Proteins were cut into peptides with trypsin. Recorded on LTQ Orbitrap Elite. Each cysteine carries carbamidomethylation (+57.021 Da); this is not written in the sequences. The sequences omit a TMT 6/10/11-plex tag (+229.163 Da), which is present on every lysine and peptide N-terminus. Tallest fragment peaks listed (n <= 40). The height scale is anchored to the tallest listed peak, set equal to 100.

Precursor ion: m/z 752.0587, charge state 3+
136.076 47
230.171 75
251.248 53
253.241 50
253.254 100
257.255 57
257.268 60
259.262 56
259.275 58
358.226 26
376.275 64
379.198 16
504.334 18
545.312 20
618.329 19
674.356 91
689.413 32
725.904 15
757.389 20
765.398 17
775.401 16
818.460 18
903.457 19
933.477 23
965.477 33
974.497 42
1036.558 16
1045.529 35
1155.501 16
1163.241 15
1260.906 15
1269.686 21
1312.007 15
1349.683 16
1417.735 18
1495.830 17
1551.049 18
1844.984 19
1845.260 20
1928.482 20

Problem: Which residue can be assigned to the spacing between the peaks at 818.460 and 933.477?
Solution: Observed 115.017, residue mass 115.027, matched to aspartate (D).

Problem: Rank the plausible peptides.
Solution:
1. DLSETQAALYDEGQQK (very strong)

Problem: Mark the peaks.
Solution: 136.076: immonium Y | 230.171: tag ion | 376.275: y1 | 504.334: y2 | 545.312: b3 | 674.356: b4 | 689.413: y4 | 757.389: b5-H2O | 775.401: b5 | 818.460: y5 | 903.457: b6 | 933.477: y6 | 974.497: b7 | 1045.529: b8